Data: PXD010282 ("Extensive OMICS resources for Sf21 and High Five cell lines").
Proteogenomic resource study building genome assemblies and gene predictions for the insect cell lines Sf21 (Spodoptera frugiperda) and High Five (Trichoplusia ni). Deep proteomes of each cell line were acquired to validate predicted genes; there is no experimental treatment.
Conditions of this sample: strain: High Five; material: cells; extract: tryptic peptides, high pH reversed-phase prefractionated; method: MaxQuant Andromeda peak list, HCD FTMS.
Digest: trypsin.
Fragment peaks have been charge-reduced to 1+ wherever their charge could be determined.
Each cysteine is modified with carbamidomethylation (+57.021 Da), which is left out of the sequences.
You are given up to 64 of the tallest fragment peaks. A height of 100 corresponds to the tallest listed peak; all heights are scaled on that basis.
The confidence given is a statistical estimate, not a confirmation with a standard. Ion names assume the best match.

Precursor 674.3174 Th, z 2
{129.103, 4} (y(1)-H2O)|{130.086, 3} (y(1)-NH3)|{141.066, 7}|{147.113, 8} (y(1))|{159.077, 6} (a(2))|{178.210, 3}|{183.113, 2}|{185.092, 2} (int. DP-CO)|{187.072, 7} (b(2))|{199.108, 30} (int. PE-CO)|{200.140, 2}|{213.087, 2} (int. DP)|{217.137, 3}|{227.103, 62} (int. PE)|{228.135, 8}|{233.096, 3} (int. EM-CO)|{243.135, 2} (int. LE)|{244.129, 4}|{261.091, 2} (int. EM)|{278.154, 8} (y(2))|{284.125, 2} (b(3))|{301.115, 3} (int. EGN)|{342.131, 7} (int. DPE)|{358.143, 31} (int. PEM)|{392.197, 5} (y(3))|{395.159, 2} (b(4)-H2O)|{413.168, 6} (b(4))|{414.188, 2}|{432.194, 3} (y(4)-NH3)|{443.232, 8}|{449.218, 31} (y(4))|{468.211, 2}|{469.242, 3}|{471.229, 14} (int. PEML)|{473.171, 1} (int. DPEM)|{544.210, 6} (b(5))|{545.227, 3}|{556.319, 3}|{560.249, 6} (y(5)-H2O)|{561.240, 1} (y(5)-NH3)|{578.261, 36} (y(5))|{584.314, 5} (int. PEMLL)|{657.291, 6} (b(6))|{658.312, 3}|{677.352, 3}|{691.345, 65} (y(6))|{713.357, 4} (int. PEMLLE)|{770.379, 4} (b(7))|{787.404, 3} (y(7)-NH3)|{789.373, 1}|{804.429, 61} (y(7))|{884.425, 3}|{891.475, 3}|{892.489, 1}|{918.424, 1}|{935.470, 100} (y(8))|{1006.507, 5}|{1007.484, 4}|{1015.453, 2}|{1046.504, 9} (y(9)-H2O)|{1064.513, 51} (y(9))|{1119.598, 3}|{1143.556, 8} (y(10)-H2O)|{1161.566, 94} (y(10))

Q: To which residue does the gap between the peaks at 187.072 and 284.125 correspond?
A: Observed 97.053, residue mass 97.053, matched to proline (P).

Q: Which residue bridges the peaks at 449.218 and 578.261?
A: The spacing of 129.043 matches glutamate (E), whose residue mass is 129.043.

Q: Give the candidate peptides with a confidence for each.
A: ADPEMLLEGNMK, 99%

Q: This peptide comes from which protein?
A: Guanine nucleotide-binding protein-like 3 homolog (LOC113502427, A0A7E5WGH2, Trichoplusia ni), residues 515 to 526.

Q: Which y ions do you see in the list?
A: y1, y2, y3, y4, y5, y6, y7, y8, y9 and y10.